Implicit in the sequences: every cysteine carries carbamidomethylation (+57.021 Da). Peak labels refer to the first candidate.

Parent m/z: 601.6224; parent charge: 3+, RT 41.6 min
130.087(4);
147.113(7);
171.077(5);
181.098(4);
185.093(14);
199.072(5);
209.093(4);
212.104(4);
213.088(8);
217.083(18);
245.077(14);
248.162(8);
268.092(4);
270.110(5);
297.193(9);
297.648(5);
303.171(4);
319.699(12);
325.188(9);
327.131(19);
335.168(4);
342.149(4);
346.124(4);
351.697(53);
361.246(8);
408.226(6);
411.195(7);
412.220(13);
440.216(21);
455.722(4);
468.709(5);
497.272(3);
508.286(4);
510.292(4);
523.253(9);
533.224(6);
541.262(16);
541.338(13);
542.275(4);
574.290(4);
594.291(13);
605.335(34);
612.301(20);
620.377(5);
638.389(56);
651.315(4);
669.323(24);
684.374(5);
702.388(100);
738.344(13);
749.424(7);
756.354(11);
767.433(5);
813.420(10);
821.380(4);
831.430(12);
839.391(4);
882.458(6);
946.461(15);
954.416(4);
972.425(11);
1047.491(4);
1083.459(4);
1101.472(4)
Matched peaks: 130.087 (y1-17), 147.113 (y1), 185.093 (a2), 199.072 (int TD-18), 212.104 (int PGG), 213.088 (b2), 217.083 (int TD), 245.077 (int DE), 248.162 (y2), 270.110 (b3), 303.171 (y5^2), 319.699 (y6-64^2), 325.188 (int PGGI), 327.131 (b4), 342.149 (int PPM[Oxidation]), 346.124 (int TDE), 351.697 (y6^2), 361.246 (y3), 412.220 (a5), 440.216 (b5), 497.272 (int PGGITA), 508.286 (y4), 523.253 (b6-18), 541.262 (b6), 541.338 (y5-64), 594.291 (b7-18), 605.335 (y5), 612.301 (b7), 638.389 (y6-64), 651.315 (b8-18), 669.323 (b8), 684.374 (y6-18), 702.388 (y6), 738.344 (b9-18), 756.354 (b9), 767.433 (y7-64), 813.420 (y7-18), 831.430 (y7), 839.391 (b10-18), 882.458 (y8-64), 946.461 (y8), 954.416 (b11-18), 972.425 (b11), 1083.459 (b12-18), 1101.472 (b12)
Plausible peptides:
* DPGGITAGSTDEPPM[Oxidation]LTK (95%)
Mods: oxidation on M15
Formula: C75H123N19O30S
Monoisotopic mass: 1801.8404 Da
Precursor mass error: +2.8 ppm
Protein: B-cell CLL/lymphoma 7 protein family member C (BCL7C, Q8WUZ0)
Location: 148-165
Organism: Homo sapiens
Measured neutral mass: 1801.845 Da
Stretches of unproven order: D1-P2

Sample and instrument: The specimen is from Homo sapiens. Digestion: trypsin. The data were collected using HCD fragmentation.